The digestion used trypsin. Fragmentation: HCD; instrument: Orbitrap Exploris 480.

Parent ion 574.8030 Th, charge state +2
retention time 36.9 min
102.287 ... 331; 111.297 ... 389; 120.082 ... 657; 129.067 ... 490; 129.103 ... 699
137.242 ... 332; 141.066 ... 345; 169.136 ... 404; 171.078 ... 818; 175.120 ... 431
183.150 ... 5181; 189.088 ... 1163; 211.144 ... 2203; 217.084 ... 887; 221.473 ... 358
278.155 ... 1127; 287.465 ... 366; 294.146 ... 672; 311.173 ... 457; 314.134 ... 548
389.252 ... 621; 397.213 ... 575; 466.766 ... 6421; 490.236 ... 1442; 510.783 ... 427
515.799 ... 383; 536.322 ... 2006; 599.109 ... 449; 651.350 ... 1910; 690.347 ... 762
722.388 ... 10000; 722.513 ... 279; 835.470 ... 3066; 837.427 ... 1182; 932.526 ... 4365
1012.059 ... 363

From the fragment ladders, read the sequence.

A precursor at m/z 574.8030 with charge 2+ means a neutral mass of 1147.591 Da.

y series from the C-terminal end, starting value H2O + H+ (19.018):
y1 175.120: +156.102 = R
y3 389.252: +214.132 = a gap (could be L/I + T, in either order)
y4 536.322: +147.070 = F
y5 651.350: +115.028 = D
y6 722.388: +71.038 = A
y7 835.470: +113.082 = L/I
y8 932.526: +97.056 = P
Taking the last y ion from MH+ leaves 216.07 = a gap (could be D + T, or E + S, in either order)

The b ladder begins at 1.007 (a proton) and is read from the N-terminus:
b2 217.084: +216.077 = a gap (could be C + L/I, or D + T, or E + S, in either order)
b3 314.134: +97.050 = P

Putting the steps together: <gap 216.077>PLADF<gap 214.132>R. This is not a full sequence. Any L could be I.

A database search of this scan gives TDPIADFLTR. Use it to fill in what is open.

TD accounts for the 216.077 gap (calc. 216.075).
LT accounts for the 214.132 gap (calc. 214.132).
Its calculated mass is 1147.587 Da, and the precursor gives 1147.591.

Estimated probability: 99%
What each peak is: y1 175.120; y3 389.252; y4 536.322; y5 651.350; y6 722.388; y7 835.470; y8 932.526; y8++ 466.766; b2 217.084; b3 314.134; a2 189.088; int PI-CO 183.150; int PI 211.144; int DPIA 397.213; immonium F 120.082